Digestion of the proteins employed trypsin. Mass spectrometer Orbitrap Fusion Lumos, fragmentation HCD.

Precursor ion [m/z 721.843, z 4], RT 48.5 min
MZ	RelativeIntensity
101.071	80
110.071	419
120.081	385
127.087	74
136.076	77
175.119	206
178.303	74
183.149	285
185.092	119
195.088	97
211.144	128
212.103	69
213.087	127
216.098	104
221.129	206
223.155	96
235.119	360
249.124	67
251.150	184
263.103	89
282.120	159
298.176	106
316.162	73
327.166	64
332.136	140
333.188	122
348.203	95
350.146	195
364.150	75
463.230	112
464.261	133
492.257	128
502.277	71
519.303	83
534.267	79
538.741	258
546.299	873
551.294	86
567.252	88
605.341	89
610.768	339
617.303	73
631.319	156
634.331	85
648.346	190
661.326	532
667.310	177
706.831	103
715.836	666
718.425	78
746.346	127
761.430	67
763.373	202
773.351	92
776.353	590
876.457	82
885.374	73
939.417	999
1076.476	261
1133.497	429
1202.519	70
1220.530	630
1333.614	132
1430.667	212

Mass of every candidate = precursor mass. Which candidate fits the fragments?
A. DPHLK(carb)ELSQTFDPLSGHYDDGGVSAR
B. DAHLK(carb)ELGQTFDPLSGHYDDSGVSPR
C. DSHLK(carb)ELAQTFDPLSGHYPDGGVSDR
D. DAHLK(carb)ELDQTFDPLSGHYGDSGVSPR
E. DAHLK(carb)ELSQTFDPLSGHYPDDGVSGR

Chosen: A (DPHLK(carb)ELSQTFDPLSGHYDDGGVSAR). Match counts for b and y ions: 23 for A, 1 for B, 2 for C, 1 for D and 2 for E.

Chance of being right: 0.90
Peak annotations:
101.071 immonium Q
110.071 immonium H
120.081 immonium F
136.076 immonium Y
175.119 y1
183.149 PL-CO internal
185.092 a2
195.088 GH internal
211.144 PL internal
213.087 b2
216.098 SQ internal
221.129 TF-CO internal
223.155 HL-CO internal
235.119 PH internal
249.124 TF internal
251.150 HL internal
263.103 FD internal
282.120 SGH internal
298.176 PLS internal
316.162 y3-NH3
332.136 b3-H2O
333.188 y3
348.203 PHL internal
350.146 b3
364.150 TFD internal
463.230 b4
492.257 PLSGH internal
519.303 PHLK(carb) internal
538.741 y10++
546.299 y6
551.294 HLK(carb)E internal
567.252 y11++
610.768 y12++
617.303 b5-NH3
634.331 b5
648.346 PHLK(carb)E internal
661.326 y7
667.310 y13++
706.831 y14-H2O++
715.836 y14++
746.346 b6-NH3
761.430 PHLK(carb)EL internal
763.373 b6
773.351 y15++
776.353 y8
876.457 b7
939.417 y9
1076.476 y10
1133.497 y11
1202.519 y12-H2O
1220.530 y12
1333.614 y13
1430.667 y14